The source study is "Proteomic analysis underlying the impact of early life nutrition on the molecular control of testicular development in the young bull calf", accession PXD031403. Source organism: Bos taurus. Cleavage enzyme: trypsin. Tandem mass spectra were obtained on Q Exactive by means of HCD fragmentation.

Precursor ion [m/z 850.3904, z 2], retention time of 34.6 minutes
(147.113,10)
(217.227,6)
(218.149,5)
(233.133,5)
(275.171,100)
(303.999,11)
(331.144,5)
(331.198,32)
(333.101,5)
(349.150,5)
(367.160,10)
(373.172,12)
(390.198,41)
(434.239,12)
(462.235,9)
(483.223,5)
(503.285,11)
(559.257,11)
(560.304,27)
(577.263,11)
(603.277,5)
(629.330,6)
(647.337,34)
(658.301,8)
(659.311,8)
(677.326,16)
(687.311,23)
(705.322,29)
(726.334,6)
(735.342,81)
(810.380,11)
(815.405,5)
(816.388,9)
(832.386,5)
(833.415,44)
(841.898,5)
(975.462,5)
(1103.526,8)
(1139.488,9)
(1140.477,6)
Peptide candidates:
- ETPGPN[Deamidated]GATEEDGIPSK: 75%
Precursor neutral mass: 1698.766 Da
Ions assigned: 147.113 y1; 331.198 y3; 367.160 b4-18; 658.301 y13^2; 726.334 y15-18^2; 735.342 y15^2; 975.462 y9; 1103.526 y11